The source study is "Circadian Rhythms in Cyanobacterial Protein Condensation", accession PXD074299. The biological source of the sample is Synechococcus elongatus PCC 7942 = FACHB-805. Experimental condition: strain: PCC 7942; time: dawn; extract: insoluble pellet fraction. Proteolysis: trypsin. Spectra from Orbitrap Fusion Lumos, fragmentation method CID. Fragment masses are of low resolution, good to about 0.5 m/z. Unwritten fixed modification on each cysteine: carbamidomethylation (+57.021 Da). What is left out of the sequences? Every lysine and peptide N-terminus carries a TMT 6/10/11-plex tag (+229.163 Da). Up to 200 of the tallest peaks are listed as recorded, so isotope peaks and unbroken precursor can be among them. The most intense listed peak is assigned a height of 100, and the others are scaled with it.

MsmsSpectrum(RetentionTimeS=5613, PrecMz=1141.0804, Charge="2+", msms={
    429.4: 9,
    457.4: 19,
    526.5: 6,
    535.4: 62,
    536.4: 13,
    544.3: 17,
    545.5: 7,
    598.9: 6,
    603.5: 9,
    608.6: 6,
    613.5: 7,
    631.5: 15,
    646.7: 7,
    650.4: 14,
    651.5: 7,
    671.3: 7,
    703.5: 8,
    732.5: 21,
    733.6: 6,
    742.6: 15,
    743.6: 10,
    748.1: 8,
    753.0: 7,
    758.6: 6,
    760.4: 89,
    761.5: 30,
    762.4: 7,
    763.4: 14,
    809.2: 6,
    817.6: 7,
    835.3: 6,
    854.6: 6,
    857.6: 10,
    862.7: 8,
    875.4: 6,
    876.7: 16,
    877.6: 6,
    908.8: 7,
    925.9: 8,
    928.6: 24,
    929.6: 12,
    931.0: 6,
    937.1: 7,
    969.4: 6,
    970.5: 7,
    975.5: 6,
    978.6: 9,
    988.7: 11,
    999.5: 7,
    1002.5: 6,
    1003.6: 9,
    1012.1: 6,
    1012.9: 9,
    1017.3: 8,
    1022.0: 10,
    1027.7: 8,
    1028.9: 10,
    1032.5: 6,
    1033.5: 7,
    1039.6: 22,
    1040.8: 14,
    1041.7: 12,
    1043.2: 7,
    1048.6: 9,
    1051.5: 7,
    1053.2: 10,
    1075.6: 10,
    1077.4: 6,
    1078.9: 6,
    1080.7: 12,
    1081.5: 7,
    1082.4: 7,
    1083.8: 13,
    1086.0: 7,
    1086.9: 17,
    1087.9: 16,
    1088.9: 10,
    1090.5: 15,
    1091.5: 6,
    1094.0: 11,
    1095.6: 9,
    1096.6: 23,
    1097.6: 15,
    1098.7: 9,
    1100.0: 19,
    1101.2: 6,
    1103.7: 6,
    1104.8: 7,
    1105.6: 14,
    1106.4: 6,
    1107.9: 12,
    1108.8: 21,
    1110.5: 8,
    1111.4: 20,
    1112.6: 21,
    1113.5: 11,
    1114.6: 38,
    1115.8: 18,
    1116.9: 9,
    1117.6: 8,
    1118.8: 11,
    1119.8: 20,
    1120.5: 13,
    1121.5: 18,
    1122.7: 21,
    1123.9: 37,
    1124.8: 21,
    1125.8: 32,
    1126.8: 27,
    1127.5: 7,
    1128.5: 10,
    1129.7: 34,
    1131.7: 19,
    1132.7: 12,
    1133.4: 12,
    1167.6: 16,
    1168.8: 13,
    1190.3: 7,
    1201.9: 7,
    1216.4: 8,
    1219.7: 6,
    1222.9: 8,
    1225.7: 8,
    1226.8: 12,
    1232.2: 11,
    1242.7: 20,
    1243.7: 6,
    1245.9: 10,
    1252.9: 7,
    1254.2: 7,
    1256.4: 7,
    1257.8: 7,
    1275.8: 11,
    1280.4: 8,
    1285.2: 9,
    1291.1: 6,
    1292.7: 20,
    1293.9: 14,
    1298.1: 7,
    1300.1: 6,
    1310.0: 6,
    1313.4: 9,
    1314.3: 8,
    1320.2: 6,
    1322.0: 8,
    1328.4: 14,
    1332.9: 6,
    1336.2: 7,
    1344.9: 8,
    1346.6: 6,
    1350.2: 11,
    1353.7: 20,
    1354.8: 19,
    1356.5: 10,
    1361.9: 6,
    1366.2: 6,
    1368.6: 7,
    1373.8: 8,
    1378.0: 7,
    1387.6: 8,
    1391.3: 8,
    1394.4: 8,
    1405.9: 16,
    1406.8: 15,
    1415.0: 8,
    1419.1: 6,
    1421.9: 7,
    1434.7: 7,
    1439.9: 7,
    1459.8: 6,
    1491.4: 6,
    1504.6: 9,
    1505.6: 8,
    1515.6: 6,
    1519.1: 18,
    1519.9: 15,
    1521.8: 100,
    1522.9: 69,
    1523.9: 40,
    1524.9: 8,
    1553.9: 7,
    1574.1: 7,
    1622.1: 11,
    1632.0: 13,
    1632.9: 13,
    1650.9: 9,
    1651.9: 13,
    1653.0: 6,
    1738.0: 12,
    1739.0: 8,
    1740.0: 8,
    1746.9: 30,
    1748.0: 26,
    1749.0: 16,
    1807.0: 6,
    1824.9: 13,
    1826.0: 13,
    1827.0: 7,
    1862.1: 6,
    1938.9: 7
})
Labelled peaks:
| m/z | ion |
|---|---|
| 429.4 | a2 |
| 457.4 | b2 |
| 526.5 | b3-H2O |
| 535.4 | y4 |
| 536.4 | y4+i |
| 544.3 | b3 |
| 545.5 | b3+i |
| 613.5 | b4-H2O |
| 631.5 | b4 |
| 650.4 | y5 |
| 651.5 | y5+i |
| 732.5 | a5 |
| 760.4 | b5 |
| 763.4 | y6 |
| 857.6 | b6 |
| 928.6 | b7 |
| 929.6 | b7+i |
| 1039.6 | y8 |
| 1040.8 | y8+i |
| 1096.6 | b8-H2O |
| 1114.6 | b8 |
| 1115.8 | b8+i |
| 1167.6 | y9 |
| 1168.8 | y9+i |
| 1225.7 | b9-NH3 |
| 1242.7 | b9 |
| 1243.7 | b9+i |
| 1353.7 | y10 |
| 1354.8 | y10+i |
| 1521.8 | y12 |
| 1522.9 | y12+i |
| 1632.0 | b12 |
| 1650.9 | y13 |
| 1738.0 | y14 |
| 1739.0 | y14+i |
| 1746.9 | b13 |
| 1748.0 | b13+i |
| 1807.0 | y15-H2O |
| 1824.9 | y15 |
| 1826.0 | y15+i |
Top hit: NLSSEPAWQYLLDICSR
P(correct): 99%
Runners-up: none close
Error: +2.2 ppm
Backbone bonds with an ion: 11 of 16
Residues the ladder does not order: N1-L2, Y10-L11, I14-R17